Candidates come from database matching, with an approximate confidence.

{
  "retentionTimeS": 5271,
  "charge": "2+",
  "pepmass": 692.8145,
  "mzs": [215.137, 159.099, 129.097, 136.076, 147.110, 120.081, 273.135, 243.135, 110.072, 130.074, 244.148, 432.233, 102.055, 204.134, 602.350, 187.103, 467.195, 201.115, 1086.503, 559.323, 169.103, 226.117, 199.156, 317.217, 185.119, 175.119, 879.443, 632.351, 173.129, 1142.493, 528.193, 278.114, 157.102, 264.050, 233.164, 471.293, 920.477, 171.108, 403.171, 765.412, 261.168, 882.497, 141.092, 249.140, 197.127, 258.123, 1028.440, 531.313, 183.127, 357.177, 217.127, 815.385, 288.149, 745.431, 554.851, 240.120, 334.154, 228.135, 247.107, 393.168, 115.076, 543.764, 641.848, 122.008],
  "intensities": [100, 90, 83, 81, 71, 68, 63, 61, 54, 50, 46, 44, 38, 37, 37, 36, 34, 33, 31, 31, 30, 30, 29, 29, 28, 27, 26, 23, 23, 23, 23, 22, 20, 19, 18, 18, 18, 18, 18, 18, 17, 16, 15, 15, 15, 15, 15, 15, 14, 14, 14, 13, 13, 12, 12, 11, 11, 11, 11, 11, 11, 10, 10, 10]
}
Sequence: LENC(+45.99)NYAVDLGK
Posterior probability: 99%
Also possible: nothing close
Mods: methylthio (MMTS) blocking on C4
Theoretical neutral mass: 1383.6163 Da
Mass error: -1.3 ppm
Residues the ladder does not order: L1-E2, C4-N5, V8-D9
What each peak is:
102.055 immonium E
136.076 immonium Y
147.110 y1
204.134 y2
215.137 a2
243.135 b2
317.217 y3
357.177 b3
531.313 y5
602.350 y6
765.412 y7
1142.493 y10

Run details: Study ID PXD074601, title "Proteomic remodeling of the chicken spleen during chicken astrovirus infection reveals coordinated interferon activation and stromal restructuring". The sample was obtained from Gallus gallus. Sample details: strain: specific-pathogen-free White Leghorn; material: spleen; time: 4 days post-infection. Proteins were cut into peptides with trypsin. These spectra were measured on Q Exactive.